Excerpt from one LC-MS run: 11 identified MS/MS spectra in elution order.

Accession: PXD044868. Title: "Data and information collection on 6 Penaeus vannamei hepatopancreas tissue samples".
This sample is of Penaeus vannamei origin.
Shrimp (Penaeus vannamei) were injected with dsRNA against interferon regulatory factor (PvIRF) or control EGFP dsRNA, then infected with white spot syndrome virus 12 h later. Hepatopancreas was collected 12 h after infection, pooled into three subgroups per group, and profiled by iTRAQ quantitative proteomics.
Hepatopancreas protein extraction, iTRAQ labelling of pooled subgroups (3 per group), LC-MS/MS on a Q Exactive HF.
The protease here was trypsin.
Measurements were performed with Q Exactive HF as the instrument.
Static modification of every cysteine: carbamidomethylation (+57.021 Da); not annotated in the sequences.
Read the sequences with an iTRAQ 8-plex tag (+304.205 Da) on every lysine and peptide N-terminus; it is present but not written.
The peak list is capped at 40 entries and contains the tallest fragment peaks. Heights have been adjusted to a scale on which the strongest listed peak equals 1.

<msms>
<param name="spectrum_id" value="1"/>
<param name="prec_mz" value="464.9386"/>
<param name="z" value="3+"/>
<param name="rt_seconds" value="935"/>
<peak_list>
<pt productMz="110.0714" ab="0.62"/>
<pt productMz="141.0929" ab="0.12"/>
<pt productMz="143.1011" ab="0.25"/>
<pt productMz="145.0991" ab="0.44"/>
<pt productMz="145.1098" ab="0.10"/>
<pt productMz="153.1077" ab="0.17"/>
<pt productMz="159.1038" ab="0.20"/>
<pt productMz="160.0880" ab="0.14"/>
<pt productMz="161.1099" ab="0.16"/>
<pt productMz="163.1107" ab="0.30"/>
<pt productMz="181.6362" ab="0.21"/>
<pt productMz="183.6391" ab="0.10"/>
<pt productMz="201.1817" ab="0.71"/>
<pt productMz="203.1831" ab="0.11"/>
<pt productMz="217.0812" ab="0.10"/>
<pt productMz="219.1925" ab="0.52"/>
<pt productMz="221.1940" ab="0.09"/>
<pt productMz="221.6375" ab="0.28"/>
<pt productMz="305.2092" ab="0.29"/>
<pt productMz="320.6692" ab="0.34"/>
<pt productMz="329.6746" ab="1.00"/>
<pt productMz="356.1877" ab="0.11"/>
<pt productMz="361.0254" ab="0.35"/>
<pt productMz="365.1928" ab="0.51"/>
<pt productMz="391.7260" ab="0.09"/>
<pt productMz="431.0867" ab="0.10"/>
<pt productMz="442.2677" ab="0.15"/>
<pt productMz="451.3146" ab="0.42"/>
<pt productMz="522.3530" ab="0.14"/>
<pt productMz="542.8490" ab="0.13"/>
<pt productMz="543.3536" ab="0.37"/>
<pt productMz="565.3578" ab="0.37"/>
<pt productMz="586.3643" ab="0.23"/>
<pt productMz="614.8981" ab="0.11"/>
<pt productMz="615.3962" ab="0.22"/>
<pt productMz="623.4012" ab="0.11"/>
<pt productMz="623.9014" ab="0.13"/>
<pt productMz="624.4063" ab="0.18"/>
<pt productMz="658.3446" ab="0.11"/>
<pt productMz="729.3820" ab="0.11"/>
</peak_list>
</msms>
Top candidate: HTDAVNK
Confidence: almost certain
Precursor error: -3.1 ppm
Peak annotations:
- 110.0714: immonium H
- 221.6375: b1(2+)
- 305.2092: whole tag
- 320.6692: b3-H2O(2+)
- 329.6746: b3(2+)
- 356.1877: b4-H2O(2+)
- 365.1928: b4(2+)
- 442.2677: b1
- 451.3146: y1
- 565.3578: y2
- 658.3446: b3
- 729.3820: b4

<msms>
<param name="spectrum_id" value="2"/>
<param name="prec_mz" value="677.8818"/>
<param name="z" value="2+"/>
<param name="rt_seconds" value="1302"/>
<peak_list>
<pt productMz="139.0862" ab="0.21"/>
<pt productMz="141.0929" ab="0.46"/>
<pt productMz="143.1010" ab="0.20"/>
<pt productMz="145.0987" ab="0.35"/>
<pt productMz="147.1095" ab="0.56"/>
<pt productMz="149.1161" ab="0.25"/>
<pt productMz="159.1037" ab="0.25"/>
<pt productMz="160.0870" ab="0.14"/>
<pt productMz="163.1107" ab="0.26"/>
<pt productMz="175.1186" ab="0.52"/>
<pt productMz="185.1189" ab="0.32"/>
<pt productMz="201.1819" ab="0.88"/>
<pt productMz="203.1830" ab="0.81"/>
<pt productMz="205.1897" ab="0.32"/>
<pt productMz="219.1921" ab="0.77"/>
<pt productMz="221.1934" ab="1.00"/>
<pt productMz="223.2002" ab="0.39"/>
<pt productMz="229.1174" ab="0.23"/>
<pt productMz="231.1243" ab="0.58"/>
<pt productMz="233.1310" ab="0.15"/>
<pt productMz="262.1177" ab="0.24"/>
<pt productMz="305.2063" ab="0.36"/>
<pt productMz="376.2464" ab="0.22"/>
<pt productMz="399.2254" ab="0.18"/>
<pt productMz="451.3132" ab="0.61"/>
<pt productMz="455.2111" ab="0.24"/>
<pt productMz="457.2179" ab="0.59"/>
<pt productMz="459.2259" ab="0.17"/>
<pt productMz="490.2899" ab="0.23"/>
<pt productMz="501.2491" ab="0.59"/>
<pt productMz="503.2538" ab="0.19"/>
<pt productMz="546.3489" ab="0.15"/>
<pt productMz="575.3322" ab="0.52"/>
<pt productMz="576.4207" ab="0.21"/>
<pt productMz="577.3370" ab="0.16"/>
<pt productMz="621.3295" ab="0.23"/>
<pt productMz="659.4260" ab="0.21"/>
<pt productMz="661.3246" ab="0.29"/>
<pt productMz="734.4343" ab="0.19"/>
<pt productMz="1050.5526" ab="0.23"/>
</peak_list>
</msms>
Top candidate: ANMPADK
Confidence: highly likely
Precursor error: -3.4 ppm
Peak annotations:
- 376.2464: b1
- 451.3132: y1
- 490.2899: b2
- 621.3295: b3
- 734.4343: y4

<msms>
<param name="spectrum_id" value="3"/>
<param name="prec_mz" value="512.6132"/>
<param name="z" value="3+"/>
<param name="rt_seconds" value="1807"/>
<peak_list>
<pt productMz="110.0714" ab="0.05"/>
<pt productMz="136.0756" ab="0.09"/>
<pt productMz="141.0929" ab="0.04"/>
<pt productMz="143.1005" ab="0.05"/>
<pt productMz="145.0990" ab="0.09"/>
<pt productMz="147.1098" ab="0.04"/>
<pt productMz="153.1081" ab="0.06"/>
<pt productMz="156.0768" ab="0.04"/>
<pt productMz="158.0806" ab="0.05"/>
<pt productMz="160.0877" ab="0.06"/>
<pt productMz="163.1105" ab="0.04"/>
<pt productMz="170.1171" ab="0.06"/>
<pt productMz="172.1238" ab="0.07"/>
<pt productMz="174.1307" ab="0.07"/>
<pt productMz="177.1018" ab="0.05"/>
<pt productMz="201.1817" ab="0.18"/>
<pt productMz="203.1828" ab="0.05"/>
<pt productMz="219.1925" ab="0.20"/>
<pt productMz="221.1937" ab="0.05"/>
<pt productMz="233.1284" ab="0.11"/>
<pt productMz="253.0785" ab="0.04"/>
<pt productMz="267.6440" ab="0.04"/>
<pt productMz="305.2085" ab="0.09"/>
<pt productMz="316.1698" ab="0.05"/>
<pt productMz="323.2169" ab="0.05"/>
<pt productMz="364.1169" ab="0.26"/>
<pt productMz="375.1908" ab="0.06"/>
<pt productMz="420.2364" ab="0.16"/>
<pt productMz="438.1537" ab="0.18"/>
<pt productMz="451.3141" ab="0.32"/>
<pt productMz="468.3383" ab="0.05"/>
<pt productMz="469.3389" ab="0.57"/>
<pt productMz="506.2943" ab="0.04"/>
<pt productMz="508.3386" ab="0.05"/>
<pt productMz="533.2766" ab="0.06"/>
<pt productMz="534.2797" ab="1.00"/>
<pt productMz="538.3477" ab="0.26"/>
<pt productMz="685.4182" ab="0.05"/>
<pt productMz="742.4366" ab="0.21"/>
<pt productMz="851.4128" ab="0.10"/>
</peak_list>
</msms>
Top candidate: DNPYGFSK
Confidence: almost certain
Precursor error: -4.1 ppm
Peak annotations:
- 136.0756: immonium Y
- 305.2085: whole tag
- 420.2364: b1
- 451.3141: y1
- 534.2797: b2
- 538.3477: y2
- 685.4182: y3
- 742.4366: y4
- 851.4128: b5

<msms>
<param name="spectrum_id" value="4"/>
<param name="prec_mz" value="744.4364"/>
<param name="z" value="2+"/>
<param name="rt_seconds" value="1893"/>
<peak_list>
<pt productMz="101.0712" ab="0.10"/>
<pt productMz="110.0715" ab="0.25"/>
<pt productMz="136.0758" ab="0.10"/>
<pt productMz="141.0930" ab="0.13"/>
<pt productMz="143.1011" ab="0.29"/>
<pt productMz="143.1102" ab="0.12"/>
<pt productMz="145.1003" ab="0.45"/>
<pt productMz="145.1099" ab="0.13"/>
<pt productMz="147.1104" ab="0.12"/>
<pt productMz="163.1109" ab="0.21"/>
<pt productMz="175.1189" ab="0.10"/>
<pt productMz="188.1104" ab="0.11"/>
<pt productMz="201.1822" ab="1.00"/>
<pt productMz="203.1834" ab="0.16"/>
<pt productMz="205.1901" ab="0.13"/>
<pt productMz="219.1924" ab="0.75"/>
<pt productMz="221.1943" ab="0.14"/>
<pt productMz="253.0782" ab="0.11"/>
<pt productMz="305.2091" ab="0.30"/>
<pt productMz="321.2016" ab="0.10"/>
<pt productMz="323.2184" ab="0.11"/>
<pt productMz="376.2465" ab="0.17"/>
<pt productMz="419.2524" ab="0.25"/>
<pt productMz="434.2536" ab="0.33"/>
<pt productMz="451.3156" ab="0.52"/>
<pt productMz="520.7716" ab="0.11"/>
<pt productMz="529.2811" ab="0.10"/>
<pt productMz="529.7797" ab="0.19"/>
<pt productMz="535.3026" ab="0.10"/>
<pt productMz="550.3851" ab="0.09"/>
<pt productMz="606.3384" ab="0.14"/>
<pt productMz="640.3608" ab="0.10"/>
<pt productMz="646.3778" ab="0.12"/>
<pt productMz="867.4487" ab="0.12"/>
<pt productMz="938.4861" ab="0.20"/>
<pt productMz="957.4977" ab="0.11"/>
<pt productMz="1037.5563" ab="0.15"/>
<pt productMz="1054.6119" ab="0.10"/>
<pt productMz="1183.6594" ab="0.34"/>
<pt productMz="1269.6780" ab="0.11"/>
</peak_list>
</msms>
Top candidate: ETAFNAVK
Confidence: almost certain
Precursor error: -1.5 ppm
Peak annotations:
- 305.2091: whole tag
- 434.2536: b1
- 451.3156: y1
- 535.3026: b2
- 550.3851: y2
- 606.3384: b3
- 867.4487: b5
- 938.4861: b6
- 1037.5563: b7
- 1054.6119: y7

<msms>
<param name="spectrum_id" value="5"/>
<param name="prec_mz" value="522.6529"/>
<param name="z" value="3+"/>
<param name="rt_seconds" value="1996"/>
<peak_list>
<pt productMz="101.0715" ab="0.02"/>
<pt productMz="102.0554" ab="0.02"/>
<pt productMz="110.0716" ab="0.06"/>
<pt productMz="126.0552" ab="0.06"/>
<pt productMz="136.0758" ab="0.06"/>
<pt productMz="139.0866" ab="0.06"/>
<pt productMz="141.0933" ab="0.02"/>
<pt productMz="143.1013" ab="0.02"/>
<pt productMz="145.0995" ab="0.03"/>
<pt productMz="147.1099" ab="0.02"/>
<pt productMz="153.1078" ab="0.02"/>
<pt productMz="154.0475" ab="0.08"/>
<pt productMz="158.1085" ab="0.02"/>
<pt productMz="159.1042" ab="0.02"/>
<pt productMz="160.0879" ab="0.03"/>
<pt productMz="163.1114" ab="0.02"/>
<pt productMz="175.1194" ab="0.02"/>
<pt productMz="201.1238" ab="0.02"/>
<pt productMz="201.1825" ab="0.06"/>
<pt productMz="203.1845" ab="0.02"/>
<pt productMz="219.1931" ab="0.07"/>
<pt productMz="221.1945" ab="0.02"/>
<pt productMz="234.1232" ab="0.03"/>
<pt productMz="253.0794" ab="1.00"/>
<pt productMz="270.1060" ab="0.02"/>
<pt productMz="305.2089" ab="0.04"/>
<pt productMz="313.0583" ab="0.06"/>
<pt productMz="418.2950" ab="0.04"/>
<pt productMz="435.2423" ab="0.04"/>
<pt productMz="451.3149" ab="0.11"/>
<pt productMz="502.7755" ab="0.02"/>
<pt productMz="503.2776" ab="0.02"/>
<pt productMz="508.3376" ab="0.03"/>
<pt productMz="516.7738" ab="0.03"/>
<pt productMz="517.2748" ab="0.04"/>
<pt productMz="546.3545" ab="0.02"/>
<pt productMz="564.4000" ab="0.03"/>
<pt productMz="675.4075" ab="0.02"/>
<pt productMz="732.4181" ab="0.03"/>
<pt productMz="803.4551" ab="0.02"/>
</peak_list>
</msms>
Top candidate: IQADAAQLK
Confidence: highly likely
Precursor error: -1.9 ppm
Peak annotations:
- 101.0715: immonium Q
- 418.2950: b1
- 451.3149: y1
- 546.3545: b2
- 564.4000: y2
- 732.4181: b4
- 803.4551: b5

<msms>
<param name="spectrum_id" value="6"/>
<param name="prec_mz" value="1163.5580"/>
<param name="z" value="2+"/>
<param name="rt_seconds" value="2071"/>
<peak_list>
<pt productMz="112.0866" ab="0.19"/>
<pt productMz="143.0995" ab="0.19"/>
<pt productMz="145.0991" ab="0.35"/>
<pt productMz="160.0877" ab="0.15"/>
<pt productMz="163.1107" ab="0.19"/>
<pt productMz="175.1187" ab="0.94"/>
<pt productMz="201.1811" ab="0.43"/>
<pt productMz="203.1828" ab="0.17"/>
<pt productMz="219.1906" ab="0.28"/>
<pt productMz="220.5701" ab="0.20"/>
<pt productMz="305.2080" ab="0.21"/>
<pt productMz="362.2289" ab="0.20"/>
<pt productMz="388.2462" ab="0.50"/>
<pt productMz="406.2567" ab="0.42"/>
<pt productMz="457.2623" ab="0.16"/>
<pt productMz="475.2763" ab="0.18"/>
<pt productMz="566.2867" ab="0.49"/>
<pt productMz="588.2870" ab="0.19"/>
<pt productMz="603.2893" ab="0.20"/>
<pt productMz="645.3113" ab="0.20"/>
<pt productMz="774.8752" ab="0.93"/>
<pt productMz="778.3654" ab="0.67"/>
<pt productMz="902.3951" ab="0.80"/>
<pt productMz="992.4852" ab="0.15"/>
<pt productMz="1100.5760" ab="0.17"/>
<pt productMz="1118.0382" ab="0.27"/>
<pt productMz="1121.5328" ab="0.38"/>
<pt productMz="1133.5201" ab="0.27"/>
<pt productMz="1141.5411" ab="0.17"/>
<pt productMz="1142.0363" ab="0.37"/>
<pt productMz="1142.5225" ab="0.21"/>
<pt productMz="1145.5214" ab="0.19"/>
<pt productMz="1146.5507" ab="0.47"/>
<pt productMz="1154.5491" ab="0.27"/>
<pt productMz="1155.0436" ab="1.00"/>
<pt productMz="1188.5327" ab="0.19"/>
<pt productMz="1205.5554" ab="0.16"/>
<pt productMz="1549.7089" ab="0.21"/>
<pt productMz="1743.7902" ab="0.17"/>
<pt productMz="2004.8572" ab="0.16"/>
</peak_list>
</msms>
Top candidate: TCPDTLEFRPCGPGCVR
Confidence: almost certain
Precursor error: +1.9 ppm
Peak annotations:
- 112.0866: immonium R-NH3
- 175.1187: y1
- 305.2080: whole tag
- 406.2567: b1
- 566.2867: b2
- 588.2870: y5
- 603.2893: y10(2+)
- 645.3113: y6
- 774.8752: y13(2+)
- 778.3654: b4
- 902.3951: y8
- 992.4852: b6
- 1121.5328: b7
- 1154.5491: p-H2O(2+)
- 1155.0436: p-NH3(2+)
- 1188.5327: y10-NH3
- 1205.5554: y10
- 1743.7902: y15-NH3

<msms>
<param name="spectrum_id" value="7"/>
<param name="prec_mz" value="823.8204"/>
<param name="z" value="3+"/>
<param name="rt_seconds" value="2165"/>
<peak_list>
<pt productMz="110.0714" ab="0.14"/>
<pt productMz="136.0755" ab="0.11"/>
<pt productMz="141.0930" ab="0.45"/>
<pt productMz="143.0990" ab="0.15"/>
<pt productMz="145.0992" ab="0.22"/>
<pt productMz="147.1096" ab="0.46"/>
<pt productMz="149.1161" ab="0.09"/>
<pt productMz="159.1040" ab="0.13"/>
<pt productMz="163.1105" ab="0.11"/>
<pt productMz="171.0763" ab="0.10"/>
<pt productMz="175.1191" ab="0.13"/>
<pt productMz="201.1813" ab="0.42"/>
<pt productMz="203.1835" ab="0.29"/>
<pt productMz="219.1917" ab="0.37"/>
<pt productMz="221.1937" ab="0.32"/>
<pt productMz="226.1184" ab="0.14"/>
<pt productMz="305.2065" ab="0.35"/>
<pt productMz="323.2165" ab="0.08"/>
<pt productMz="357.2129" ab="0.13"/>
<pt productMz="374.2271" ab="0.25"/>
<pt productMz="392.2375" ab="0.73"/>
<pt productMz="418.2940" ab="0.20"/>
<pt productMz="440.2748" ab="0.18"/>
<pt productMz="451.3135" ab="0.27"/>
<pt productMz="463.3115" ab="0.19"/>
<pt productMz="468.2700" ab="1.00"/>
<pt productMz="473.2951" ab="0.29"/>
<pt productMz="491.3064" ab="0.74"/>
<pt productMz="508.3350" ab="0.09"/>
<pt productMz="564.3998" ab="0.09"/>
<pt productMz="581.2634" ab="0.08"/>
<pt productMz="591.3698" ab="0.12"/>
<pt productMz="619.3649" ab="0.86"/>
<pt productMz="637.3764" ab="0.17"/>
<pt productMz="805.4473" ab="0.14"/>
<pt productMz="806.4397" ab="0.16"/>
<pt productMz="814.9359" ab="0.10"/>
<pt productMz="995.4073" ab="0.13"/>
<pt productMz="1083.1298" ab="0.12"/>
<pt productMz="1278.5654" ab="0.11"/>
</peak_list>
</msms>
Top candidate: LQAEELKNQAGDLK
Confidence: highly likely
Precursor error: +1.1 ppm
Peak annotations:
- 418.2940: b1
- 451.3135: y1
- 468.2700: y6(2+)
- 564.3998: y2

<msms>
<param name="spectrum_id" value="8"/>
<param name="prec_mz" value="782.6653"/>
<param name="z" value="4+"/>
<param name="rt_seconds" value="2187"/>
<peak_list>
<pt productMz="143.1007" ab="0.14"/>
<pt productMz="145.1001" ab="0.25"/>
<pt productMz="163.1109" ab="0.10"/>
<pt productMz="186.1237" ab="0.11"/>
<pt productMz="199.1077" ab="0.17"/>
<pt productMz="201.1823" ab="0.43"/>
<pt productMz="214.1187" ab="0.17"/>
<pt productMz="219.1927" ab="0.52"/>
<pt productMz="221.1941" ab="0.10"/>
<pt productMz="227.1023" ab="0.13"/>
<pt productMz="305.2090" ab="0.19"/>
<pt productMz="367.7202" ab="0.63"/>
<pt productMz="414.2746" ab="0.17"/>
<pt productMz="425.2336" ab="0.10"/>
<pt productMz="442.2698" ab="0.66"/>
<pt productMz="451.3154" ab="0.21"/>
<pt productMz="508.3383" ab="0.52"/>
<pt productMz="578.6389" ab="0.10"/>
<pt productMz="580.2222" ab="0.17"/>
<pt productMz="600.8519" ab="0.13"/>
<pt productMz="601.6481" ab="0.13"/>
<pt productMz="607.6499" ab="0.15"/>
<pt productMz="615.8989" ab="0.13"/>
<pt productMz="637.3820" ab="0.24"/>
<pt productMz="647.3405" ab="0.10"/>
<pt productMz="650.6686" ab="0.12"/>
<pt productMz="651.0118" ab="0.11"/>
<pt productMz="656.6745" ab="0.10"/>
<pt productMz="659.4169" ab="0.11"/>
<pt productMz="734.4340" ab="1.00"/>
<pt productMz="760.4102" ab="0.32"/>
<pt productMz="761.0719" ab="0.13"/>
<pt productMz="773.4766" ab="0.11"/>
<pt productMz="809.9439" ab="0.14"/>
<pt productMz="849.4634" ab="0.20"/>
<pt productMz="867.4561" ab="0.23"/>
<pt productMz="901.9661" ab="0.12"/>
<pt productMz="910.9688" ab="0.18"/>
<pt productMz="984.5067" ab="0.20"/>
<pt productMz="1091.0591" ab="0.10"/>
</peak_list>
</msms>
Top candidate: HPNKDFGDVNSFVNVDPEGK
Confidence: highly likely
Precursor error: -5.8 ppm
Peak annotations:
- 186.1237: int(VN-CO)
- 199.1077: int(PE-CO)
- 214.1187: int(VN)
- 227.1023: int(PE)
- 367.7202: y4(2+)
- 414.2746: a1
- 425.2336: y5(2+)
- 442.2698: b1
- 451.3154: y1
- 508.3383: y2
- 600.8519: b5(2+)
- 637.3820: y3
- 734.4340: y4
- 760.4102: b8(2+)
- 809.9439: b9(2+)
- 849.4634: y5
- 901.9661: b11-NH3(2+)

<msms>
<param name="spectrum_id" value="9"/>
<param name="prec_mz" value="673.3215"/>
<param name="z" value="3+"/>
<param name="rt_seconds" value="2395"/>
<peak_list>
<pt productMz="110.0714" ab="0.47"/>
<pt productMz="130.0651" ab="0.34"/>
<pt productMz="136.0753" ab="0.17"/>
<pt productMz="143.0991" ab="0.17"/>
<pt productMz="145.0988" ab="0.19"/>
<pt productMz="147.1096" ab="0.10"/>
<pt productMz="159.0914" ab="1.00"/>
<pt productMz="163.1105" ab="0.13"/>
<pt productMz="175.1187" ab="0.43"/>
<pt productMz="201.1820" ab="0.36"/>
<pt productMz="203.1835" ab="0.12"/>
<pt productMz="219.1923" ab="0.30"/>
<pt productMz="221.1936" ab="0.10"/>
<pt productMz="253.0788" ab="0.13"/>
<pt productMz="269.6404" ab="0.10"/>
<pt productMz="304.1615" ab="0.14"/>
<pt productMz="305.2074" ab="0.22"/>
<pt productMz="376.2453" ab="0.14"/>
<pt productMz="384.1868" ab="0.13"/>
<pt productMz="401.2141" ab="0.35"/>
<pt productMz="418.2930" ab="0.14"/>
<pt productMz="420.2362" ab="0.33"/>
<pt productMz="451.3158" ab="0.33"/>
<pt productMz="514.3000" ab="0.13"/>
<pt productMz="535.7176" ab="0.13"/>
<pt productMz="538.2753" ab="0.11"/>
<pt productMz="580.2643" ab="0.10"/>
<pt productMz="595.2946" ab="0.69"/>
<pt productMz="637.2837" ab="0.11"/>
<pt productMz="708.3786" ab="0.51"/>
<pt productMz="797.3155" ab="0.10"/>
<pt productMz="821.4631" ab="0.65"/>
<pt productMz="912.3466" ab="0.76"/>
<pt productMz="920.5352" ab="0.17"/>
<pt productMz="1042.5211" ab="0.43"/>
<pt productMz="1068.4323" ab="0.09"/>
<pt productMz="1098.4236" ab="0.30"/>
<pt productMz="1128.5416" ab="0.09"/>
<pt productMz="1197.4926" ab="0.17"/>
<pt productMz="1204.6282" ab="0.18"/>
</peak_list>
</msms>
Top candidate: DCGCDWVILGHPER
Confidence: almost certain
Precursor error: -1.3 ppm
Peak annotations:
- 110.0714: immonium H
- 159.0914: immonium W
- 175.1187: y1
- 269.6404: y4(2+)
- 304.1615: y2
- 384.1868: y3-NH3
- 401.2141: y3
- 420.2362: b1
- 538.2753: y4
- 580.2643: b2
- 595.2946: y5
- 637.2837: b3
- 708.3786: y6
- 797.3155: b4
- 821.4631: y7
- 912.3466: b5
- 920.5352: y8
- 1098.4236: b6
- 1197.4926: b7
- 1204.6282: y10-NH3

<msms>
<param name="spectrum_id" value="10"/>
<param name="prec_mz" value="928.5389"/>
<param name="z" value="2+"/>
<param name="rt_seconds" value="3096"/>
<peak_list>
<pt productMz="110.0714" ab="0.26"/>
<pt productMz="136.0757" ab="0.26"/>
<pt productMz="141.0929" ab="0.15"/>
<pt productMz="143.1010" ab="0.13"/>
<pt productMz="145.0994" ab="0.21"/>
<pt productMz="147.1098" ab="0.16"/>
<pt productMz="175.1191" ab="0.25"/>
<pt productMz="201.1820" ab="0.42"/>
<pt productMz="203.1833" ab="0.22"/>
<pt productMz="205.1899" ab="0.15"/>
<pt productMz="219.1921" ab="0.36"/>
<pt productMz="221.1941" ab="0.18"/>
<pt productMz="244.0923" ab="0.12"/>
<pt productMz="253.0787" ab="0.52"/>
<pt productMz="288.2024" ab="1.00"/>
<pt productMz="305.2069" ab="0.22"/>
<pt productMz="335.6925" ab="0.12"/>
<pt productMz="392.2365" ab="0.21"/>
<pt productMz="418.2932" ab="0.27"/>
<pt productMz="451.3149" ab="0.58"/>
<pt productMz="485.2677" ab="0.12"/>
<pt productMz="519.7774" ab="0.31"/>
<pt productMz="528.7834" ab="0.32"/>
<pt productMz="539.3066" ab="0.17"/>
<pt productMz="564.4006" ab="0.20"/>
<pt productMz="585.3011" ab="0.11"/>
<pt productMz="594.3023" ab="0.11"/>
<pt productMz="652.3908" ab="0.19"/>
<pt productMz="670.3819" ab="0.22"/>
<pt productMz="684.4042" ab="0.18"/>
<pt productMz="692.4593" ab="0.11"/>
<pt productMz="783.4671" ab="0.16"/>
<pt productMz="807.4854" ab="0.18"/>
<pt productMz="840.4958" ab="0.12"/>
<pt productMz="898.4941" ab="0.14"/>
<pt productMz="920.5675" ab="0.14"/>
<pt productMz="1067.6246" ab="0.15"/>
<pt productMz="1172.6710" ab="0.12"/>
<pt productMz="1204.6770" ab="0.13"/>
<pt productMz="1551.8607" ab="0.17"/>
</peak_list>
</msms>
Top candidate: SFLHNLGVPALDIR
Confidence: almost certain
Precursor error: +0.5 ppm
Peak annotations:
- 110.0714: immonium H
- 175.1191: y1
- 288.2024: y2
- 392.2365: y7(2+)
- 528.7834: b7-NH3(2+)
- 539.3066: b2
- 652.3908: b3
- 684.4042: y6
- 783.4671: y7
- 840.4958: y8
- 1067.6246: y10
- 1172.6710: b8
- 1204.6770: y11
- 1551.8607: b12-NH3
Apparently also in the isolation window: LHDINASMVEDQGFLDQLK/3 at m/z 927.82, with y1 451.3149, y2 564.4006, b3 670.3819, y3 692.4593, y4 807.4854, y5 920.5675

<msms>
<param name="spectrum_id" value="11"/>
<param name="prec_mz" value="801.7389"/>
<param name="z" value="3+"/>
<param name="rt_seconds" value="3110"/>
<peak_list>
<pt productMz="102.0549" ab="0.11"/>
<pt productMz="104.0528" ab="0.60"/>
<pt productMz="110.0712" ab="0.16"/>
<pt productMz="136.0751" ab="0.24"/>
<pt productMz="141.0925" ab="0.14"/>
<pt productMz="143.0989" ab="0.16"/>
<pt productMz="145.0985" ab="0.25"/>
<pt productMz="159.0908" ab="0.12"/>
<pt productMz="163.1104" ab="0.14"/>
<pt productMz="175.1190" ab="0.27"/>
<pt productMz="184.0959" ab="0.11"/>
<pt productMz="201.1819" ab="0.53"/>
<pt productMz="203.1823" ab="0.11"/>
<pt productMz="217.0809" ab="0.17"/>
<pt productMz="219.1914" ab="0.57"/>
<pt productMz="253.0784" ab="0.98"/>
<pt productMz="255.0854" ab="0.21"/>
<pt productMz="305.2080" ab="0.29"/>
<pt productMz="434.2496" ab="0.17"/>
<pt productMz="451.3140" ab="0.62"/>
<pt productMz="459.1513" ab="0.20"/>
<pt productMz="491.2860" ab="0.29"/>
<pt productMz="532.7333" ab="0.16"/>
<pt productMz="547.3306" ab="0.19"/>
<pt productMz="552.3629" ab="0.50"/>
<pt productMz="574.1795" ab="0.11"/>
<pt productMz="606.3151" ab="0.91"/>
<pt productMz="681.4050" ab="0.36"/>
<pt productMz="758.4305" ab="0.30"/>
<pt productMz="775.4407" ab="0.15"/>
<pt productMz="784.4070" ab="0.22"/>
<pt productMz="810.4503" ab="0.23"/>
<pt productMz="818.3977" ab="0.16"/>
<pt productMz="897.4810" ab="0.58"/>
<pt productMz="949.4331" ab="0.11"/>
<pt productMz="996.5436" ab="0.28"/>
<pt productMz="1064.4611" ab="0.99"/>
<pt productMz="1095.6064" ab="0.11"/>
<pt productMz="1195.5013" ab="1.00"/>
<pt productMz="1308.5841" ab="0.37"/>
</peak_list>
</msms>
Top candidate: WDPDMDMIVVSEETK
Confidence: almost certain
Precursor error: -0.4 ppm
Peak annotations:
- 102.0549: immonium E
- 104.0528: immonium M
- 159.0908: immonium W
- 217.0809: int(SE)
- 451.3140: y1
- 459.1513: int(DPDM)
- 491.2860: b1
- 552.3629: y2
- 606.3151: b2
- 681.4050: y3
- 784.4070: y11-H2O(2+)
- 810.4503: y4
- 818.3977: b4
- 897.4810: y5
- 949.4331: b5
- 996.5436: y6
- 1064.4611: b6
- 1095.6064: y7
- 1195.5013: b7
- 1308.5841: b8